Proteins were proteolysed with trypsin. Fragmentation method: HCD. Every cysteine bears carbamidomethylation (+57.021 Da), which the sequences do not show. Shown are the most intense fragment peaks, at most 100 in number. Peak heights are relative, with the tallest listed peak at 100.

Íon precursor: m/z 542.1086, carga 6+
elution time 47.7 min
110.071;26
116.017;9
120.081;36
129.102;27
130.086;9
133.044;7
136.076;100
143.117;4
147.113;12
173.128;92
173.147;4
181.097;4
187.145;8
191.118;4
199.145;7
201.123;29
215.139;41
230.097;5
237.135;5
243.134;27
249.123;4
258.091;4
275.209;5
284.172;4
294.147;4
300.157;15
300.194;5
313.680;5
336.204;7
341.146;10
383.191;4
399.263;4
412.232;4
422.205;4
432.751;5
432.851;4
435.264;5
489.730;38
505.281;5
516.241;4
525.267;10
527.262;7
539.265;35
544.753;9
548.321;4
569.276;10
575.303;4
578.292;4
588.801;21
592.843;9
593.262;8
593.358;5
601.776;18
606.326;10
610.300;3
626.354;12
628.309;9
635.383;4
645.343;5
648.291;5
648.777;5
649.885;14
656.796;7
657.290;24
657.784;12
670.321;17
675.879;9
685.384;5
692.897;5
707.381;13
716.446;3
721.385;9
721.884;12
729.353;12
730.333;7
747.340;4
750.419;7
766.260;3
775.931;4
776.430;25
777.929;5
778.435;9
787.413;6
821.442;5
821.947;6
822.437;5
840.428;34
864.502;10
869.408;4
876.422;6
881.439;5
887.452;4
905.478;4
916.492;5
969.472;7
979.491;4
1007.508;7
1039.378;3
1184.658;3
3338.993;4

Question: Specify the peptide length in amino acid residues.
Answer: Residues: 29.

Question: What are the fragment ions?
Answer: 136.08 [imm Y], 173.13 [a2], 539.27 [prec-NH3 6+], 201.12 [b2], 129.10 [y1-H2O], 110.07 [imm H], 657.29 [y11-NH3 2+], 601.78 [y10 2+], 147.11 [y1], 341.15 [int. PGAD], 544.75 [y9 2+], 130.09 [y1-NH3], 593.26 [y10-NH3 2+], 133.04 [imm C(cam)], 656.80 [y11-H2O 2+], 336.20 [int. VVH], 821.95 [b16 2+ isotope], 300.19 [b3], 821.44 [b16 2+], 275.21 [y2], 685.38 [y5], 692.90 [b14 2+], 747.34 [y12 2+], 399.26 [b4], 548.32 [y4], 516.24 [y8 2+], 635.38 [b6]

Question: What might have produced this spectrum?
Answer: SLVVVHPLAKPGADPCLYQNGGCEHICKK (prob. 0.99)

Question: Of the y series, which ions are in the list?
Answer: y1, y2, y4, y5, y8, y9, y10 and y12.

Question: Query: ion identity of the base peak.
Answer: The peak at m/z 136.076 is the ion imm Y, which here means the immonium ion of tyrosine.

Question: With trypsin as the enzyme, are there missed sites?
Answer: Cleavage was missed after K28, for a total of 1.

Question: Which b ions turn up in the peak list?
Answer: b2, b3, b4, b6, b14 and b16.